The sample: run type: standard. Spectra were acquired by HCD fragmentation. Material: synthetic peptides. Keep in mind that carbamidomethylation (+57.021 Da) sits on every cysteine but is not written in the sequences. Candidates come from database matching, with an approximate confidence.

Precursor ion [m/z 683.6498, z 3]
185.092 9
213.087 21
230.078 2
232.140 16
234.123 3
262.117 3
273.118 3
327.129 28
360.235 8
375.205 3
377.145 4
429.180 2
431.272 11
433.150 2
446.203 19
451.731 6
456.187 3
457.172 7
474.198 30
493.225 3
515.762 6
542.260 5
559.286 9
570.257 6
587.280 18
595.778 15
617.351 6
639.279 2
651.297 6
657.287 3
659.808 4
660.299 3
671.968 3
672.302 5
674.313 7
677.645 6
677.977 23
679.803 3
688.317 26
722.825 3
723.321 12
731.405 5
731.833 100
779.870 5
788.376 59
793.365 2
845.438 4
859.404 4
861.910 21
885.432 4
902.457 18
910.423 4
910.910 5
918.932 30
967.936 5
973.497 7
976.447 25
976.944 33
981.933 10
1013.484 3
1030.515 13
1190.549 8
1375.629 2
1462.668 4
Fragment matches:
185.092,a2
213.087,b2
230.078,int DN
232.140,y2
234.123,int NF-28
262.117,int NF
273.118,int SGQ
327.129,b3
360.235,y3
375.205,int NFI
377.145,int DNF
431.272,y4
433.150,int SGQC
446.203,a4
451.731,y8^2
456.187,b4-18
457.172,b4-17
474.198,b4
515.762,y10^2
559.286,a5
570.257,b5-17
587.280,b5
595.778,y11^2
617.351,y5
651.297,y12-17^2
657.287,b6-17
659.808,y12^2
674.313,b6
677.645,prec-18^3
677.977,prec-17^3
679.803,y13-17^2
688.317,y13^2
722.825,y14-18^2
723.321,y14-17^2
731.833,y14^2
788.376,y15^2
845.438,y7
861.910,y16^2
885.432,y8-17
902.457,y8
910.423,y17-17^2
918.932,y17^2
967.936,y18-17^2
973.497,y9
976.447,y18^2
976.944,y18^2+i
1013.484,y10-17
1030.515,y10
1190.549,y11
1375.629,y13
1462.668,y14
Candidates:
  PDNFISGQCGAGNNWAKGR 99%
PTMs: only the fixed ones
Precursor mass error: -0.3 ppm
Intensity explained: 93%
Observed mass: 2047.928 Da
Residues the ladder does not order: G18-R19